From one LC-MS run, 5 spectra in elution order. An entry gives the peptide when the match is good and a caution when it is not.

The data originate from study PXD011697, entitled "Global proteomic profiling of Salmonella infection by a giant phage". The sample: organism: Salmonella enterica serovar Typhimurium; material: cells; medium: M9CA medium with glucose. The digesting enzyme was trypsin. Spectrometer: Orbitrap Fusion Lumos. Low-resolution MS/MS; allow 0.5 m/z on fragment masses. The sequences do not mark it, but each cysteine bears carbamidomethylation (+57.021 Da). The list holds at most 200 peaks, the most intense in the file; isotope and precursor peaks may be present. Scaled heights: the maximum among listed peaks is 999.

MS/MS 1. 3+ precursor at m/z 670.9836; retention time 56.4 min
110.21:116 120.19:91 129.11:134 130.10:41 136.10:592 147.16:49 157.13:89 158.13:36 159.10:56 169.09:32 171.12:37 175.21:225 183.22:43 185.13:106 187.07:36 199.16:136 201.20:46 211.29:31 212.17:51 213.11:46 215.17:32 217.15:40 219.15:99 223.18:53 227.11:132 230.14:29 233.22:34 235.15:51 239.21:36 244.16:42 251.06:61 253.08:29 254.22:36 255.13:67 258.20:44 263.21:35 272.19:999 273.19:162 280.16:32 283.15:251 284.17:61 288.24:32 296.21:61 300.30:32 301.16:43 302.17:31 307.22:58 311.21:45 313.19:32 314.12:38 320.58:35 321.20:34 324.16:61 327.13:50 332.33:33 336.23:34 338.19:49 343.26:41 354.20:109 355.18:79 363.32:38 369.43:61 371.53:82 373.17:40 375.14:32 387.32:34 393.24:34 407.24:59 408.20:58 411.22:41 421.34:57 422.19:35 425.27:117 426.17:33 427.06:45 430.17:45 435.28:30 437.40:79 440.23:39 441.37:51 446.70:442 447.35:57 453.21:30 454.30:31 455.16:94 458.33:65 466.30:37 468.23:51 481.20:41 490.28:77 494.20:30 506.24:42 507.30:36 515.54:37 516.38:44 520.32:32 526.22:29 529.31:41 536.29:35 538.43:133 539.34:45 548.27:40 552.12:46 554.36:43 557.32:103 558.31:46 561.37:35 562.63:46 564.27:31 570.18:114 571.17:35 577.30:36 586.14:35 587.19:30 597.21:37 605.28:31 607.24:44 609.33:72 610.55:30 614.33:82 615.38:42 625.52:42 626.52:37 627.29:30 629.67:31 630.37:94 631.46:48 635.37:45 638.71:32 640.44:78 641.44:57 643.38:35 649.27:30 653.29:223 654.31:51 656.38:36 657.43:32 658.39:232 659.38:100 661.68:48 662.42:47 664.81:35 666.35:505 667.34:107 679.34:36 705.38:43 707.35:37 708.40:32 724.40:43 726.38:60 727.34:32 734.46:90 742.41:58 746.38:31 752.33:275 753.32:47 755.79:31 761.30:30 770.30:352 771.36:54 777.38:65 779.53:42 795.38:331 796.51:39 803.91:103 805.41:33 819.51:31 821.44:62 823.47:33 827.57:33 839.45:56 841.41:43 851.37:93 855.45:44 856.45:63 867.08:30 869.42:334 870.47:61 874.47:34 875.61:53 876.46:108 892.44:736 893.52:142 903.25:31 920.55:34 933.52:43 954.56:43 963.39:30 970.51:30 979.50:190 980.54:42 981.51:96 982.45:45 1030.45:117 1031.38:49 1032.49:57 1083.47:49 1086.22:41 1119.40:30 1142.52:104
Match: SEHTDTVVYSPEGALSYR - 0.99
Explained peaks: 110.21 [imm. H] | 136.10 [imm. Y] | 157.13 [y1-H2O] | 175.21 [y1] | 199.16 [b2-H2O] | 217.15 [b2] | 338.19 [y2] | 354.20 [b3] | 425.27 [y3] | 426.17 [y3 M+1] | 446.70 [y8(2+)] | 455.16 [b4] | 538.43 [y4] | 539.34 [y4 M+1] | 570.18 [b5] | 571.17 [b5 M+1] | 609.33 [y5] | 653.29 [b6-H2O] | 654.31 [b6-H2O M+1] | 666.35 [y6] | 667.34 [y6 M+1] | 752.33 [b7-H2O] | 753.32 [b7-H2O M+1] | 770.30 [b7] | 771.36 [b7 M+1] | 795.38 [y7] | 796.51 [y7 M+1] | 851.37 [b8-H2O] | 869.42 [b8] | 870.47 [b8 M+1] | 892.44 [y8] | 893.52 [y8 M+1] | 979.50 [y9] | 980.54 [y9 M+1] | 1032.49 [b9] | 1142.52 [y10]

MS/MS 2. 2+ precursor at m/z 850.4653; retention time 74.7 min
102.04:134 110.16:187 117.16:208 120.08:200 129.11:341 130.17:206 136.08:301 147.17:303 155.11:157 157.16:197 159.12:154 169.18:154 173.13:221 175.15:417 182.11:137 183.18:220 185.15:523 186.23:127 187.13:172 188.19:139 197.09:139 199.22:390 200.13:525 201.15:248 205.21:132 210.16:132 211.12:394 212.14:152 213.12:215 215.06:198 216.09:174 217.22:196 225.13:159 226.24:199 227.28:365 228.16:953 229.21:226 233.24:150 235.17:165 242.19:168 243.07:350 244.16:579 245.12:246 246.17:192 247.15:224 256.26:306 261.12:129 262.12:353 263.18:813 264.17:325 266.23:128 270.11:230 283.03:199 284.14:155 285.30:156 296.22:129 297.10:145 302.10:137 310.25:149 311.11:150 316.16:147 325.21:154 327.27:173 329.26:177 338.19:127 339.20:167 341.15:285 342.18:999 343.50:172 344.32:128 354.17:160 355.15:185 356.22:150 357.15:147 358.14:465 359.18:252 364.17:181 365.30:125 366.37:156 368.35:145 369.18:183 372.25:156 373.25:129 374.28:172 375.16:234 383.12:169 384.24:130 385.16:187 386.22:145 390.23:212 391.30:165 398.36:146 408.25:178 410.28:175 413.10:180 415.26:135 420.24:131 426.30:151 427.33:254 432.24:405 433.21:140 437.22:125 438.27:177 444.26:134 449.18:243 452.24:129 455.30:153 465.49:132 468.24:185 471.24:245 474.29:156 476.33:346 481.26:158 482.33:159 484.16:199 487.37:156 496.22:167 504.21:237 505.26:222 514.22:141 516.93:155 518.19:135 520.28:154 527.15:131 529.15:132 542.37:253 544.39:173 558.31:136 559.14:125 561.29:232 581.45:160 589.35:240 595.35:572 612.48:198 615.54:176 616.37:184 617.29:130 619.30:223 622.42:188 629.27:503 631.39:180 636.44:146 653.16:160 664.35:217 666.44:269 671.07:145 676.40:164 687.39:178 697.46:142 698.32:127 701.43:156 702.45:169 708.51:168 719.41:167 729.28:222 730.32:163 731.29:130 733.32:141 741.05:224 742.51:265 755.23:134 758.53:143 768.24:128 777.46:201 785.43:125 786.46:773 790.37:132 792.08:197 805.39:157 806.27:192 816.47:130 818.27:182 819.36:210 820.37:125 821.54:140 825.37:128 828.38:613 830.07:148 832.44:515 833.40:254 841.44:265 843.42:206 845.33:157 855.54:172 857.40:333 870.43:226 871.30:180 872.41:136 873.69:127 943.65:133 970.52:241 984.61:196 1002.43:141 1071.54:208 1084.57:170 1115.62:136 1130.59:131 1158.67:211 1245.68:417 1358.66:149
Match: VQNISSSELISAINPK - 0.99
Explained peaks: 129.11 [y1-H2O] | 147.17 [y1] | 200.13 [a2] | 210.16 [b2-H2O] | 211.12 [b2-NH3] | 228.16 [b2] | 244.16 [y2] | 325.21 [b3-NH3] | 341.15 [y3-NH3] | 342.18 [b3] | 358.14 [y3] | 437.22 [b4-H2O] | 438.27 [b4-NH3] | 455.30 [b4] | 471.24 [y4] | 542.37 [y5 or b5] | 629.27 [b6 or y6] | 742.51 [y7] | 828.38 [b8-NH3] | 841.44 [prec-H2O(2+)] | 845.33 [b8] | 855.54 [y8] | 984.61 [y9] | 1071.54 [b10 or y10] | 1158.67 [y11] | 1245.68 [y12] | 1358.66 [y13]

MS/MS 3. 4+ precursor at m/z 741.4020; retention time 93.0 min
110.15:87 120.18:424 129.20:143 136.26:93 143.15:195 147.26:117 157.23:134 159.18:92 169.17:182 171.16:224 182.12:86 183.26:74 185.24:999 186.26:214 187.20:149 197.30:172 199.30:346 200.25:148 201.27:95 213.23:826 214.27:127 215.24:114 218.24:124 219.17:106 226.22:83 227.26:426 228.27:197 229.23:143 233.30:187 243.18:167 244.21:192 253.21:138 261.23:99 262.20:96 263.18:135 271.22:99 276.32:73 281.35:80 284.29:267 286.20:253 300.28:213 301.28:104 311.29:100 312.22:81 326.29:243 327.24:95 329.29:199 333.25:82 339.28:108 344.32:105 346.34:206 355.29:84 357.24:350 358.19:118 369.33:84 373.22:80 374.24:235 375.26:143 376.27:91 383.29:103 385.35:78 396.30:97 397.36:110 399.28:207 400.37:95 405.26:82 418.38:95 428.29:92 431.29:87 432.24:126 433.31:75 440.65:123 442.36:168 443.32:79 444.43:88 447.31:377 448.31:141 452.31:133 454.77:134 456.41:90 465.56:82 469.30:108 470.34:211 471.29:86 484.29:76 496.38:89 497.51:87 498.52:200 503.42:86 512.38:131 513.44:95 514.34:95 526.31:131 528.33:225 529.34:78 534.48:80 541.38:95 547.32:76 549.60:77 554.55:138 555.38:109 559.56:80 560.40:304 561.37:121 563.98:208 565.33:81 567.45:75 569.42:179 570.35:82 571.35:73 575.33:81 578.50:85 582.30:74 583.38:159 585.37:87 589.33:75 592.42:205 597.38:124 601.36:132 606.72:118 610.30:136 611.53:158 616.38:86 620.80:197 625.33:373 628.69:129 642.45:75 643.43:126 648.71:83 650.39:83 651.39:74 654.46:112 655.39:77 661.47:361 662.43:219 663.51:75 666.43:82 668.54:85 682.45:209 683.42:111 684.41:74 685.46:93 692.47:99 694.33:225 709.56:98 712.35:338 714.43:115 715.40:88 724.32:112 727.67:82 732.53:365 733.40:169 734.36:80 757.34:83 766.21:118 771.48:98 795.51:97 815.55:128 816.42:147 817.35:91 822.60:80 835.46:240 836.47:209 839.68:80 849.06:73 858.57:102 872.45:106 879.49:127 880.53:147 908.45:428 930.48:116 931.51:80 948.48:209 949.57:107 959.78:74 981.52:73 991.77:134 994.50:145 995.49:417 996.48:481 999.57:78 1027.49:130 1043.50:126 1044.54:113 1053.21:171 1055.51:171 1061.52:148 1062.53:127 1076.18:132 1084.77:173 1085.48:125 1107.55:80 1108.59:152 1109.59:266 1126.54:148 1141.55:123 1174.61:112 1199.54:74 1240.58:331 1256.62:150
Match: LVLADGLIDASAQHPQLIIDM(+15.99)ATLTGAAK - 0.99
Explained peaks: 110.15 [imm. H] | 129.20 [y1-H2O] | 147.26 [y1] | 185.24 [a2] | 199.30 [b4(2+)] | 213.23 [b2] | 218.24 [y2] | 271.22 [y3-H2O] | 326.29 [b3] | 346.34 [y4] | 397.36 [b4] | 447.31 [y5] | 448.31 [y5 M+1] | 512.38 [b5] | 560.40 [y6] | 561.37 [y6 M+1] | 569.42 [b6] | 570.35 [b6 M+1] | 643.43 [y7-H2O] | 661.47 [y7] | 682.45 [b7] | 683.42 [b7 M+1] | 714.43 [y8-H2O] | 732.53 [y8] | 733.40 [y8 M+1] | 795.51 [b8] | 815.55 [b16(2+)] | 839.68 [y16-H2O(2+)] | 879.49 [y9] | 981.52 [b10] | 991.77 [y19(2+)] | 994.50 [y10] | 1084.77 [y21(2+)] | 1107.55 [y11]

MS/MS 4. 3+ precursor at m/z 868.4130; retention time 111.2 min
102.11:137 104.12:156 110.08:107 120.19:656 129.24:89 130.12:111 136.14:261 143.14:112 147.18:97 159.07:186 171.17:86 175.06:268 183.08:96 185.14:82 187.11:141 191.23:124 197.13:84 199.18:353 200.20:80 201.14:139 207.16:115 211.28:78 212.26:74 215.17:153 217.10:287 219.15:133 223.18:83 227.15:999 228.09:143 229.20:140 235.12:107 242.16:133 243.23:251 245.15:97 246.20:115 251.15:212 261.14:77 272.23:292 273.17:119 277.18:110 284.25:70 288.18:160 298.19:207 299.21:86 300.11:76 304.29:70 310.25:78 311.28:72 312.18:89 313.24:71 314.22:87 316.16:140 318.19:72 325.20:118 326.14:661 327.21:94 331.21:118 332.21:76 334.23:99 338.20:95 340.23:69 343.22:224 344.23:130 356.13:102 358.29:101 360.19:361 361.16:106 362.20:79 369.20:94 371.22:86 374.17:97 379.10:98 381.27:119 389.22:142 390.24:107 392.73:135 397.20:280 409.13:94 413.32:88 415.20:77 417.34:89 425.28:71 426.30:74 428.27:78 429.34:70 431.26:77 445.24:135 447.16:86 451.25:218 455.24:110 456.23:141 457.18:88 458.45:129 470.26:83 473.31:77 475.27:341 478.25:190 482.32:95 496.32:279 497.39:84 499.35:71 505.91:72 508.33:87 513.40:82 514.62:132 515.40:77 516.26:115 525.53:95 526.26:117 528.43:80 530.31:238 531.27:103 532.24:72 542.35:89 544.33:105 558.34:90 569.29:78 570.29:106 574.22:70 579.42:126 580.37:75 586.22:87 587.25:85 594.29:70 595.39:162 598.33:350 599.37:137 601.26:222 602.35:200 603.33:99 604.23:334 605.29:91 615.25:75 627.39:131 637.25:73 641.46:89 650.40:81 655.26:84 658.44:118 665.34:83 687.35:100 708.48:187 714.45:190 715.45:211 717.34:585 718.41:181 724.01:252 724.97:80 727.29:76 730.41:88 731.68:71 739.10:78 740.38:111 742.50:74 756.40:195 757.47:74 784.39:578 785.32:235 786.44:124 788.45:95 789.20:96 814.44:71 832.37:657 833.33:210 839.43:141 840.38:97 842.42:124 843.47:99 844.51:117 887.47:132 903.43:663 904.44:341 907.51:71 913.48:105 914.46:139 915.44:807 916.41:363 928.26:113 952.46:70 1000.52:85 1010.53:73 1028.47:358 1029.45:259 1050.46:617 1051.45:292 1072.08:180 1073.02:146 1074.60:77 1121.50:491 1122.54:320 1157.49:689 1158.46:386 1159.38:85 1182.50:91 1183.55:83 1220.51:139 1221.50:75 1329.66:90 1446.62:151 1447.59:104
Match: HLAEFWMLEPEVAFADLEDNAR - 0.99
Explained peaks: 104.12 [imm. M] | 110.08 [imm. H] | 120.19 [imm. F] | 159.07 [imm. W] | 175.06 [y1] | 223.18 [a2] | 246.20 [y2] | 251.15 [b2] | 360.19 [y3] | 361.16 [y3 M+1] | 392.73 [b6(2+)] | 451.25 [b4] | 475.27 [y4] | 579.42 [b9(2+)] | 586.22 [y5-H2O] | 598.33 [b5] | 599.37 [b5 M+1] | 604.23 [y5] | 605.29 [y5 M+1] | 717.34 [y6] | 718.41 [y6 M+1] | 724.01 [y13(2+)] | 784.39 [b6] | 785.32 [b6 M+1] | 788.45 [y14(2+)] | 814.44 [y7-H2O] | 832.37 [y7] | 833.33 [y7 M+1] | 903.43 [y8] | 904.44 [y8 M+1] | 915.44 [b7] | 916.41 [b7 M+1] | 1000.52 [b17(2+) or a8] | 1010.53 [b8-H2O] | 1028.47 [b8] | 1029.45 [b8 M+1] | 1050.46 [y9] | 1051.45 [y9 M+1] | 1121.50 [y10] | 1157.49 [b9] | 1158.46 [b9 M+1] | 1220.51 [y11] | 1221.50 [y11 M+1] | 1446.62 [y13] | 1447.59 [y13 M+1]

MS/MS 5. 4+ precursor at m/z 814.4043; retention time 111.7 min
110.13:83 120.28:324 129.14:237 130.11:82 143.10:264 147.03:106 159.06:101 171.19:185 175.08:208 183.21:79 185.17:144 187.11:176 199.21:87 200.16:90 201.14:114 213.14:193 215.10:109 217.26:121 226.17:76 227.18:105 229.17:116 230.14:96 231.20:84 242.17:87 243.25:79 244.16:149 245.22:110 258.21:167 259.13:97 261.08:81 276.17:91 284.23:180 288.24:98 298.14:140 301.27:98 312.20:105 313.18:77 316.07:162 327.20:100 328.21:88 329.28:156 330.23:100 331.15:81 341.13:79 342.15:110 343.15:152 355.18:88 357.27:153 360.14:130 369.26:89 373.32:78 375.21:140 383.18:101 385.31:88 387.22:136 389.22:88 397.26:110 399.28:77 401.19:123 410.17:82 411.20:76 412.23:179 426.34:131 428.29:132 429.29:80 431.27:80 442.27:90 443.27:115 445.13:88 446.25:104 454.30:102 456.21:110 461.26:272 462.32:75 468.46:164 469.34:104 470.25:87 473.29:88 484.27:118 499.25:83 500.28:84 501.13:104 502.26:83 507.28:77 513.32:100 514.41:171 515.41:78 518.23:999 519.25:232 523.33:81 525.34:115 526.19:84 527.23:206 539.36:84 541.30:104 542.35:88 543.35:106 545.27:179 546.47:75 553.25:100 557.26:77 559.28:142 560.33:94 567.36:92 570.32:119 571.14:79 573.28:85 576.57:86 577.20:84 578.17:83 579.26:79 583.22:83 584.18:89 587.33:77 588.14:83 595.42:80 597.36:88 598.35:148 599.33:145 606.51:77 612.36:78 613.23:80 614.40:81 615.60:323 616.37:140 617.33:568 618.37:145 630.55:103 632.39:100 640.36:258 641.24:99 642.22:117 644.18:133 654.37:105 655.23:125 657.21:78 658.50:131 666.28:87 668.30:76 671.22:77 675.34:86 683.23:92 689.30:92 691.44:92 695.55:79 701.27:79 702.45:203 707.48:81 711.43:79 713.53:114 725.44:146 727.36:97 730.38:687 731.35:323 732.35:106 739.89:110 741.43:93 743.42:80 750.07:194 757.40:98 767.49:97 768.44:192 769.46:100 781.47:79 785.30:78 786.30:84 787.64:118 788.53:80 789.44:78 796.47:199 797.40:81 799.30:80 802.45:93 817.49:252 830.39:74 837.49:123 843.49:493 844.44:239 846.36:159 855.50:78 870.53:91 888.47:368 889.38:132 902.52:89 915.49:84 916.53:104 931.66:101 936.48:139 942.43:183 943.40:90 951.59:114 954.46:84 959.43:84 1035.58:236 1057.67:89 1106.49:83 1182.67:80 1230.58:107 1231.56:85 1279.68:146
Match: GINESDMVLM(+15.99)PDASTAVIDPFFADSTLIIR - 0.80; else GINESDM(+15.99)VLMPDASTAVIDPFFADSTLIIR - 0.10
The site of the modification is ambiguous.
Explained peaks (top candidate): 120.28 [imm. F] | 171.19 [b2] | 175.08 [y1] | 288.24 [y2] | 401.19 [y3] | 501.13 [b5] | 514.41 [y4] | 515.41 [y4 M+1] | 518.23 [y9(2+)] | 597.36 [y5-H2O] | 615.60 [y5] | 702.45 [y6] | 817.49 [y7] | 846.36 [b8] | 870.53 [y8-H2O] | 888.47 [y8] | 889.38 [y8 M+1] | 942.43 [b9-NH3] | 943.40 [b9-NH3 M+1] | 959.43 [b9] | 1035.58 [y9] | 1106.49 [b10] | 1182.67 [y10] | 1279.68 [y11]